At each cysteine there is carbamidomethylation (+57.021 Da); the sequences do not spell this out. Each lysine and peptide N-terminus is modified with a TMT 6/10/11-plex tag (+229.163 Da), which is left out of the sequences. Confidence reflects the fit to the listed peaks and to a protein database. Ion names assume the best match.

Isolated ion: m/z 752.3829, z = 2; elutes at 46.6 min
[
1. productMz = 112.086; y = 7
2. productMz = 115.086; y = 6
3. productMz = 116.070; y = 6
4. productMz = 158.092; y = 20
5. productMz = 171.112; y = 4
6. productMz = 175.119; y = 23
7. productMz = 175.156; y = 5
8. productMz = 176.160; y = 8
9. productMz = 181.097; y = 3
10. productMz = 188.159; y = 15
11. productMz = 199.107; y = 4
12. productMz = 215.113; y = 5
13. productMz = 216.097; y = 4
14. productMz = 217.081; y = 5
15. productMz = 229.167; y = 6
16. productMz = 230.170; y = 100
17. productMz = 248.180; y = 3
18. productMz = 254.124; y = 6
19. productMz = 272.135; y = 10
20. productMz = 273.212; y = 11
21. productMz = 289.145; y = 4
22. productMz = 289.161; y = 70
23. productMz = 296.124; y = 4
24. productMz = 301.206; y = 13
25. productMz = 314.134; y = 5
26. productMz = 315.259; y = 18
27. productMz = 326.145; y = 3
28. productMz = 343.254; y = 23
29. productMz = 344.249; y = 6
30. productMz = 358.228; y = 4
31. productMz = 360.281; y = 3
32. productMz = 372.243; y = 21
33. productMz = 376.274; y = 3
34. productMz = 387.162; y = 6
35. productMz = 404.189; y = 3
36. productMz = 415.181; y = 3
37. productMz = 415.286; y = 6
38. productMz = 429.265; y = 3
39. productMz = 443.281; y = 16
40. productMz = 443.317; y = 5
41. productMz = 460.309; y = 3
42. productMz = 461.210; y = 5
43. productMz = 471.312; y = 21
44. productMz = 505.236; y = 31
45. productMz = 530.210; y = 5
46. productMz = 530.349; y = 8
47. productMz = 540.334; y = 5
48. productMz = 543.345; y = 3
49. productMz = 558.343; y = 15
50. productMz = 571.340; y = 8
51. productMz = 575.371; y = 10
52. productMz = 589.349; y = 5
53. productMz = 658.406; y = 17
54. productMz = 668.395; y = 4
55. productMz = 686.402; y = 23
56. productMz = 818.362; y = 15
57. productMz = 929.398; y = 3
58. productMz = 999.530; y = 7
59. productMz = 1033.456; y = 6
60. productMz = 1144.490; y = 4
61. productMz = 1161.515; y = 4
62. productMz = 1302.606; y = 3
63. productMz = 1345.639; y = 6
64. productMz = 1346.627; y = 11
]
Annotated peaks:
- y1 +R, 175.12
- y3 +GG, 289.16
- y4 +D, 404.19
- y5 +T, 505.24
- y8 +PTD, 818.36
- y10 +SQ, 1033.46
- y11 +Q, 1161.52
- b1 +L, 343.25
- b2 +Q, 471.31
- b3 +S, 558.34
- b4 +Q, 686.40
- b7 +PTD, 999.53
- y1-NH3, 158.09
- y2-NH3, 215.11
- y3-NH3, 272.14
- y4-NH3, 387.16
- y9-NH3, 929.40
- y11-NH3, 1144.49
- b3-H2O, 540.33
- b4-H2O, 668.40
- a1, 315.26
- a2, 443.32
- a3, 530.35
- a4, 658.41
- int PT-CO, 171.11
- int PT-H2O, 181.10
- int PT, 199.11
- int QS, 216.10
- int TD, 217.08
- int PTD-H2O, 296.12
- int PTD, 314.13
- int PTDT, 415.18
- int PTDTD, 530.21
- imm(R-NH3), 112.09
- cleaved tag, 230.17
Sequence: LQSQPTDTDGGR 0.99
Mods: only the fixed ones; Formula: C58[13C]4H103N18[15N]O24; Error: -1.0 ppm; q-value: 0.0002; Source protein: WD repeat-containing protein 44 (WDR44, Q5JSH3); Location: 409-420; Protein's organism: Homo sapiens; Measured neutral mass: 1502.751 Da

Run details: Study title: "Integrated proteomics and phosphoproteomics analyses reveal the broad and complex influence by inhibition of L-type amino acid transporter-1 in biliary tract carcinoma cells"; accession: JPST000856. This one is from Homo sapiens. Experimental condition: strain: KKU-213; material: biliary tract cancer cells; extract: whole proteome. Enzyme used for proteolysis: trypsin. The peptides were measured on Q Exactive.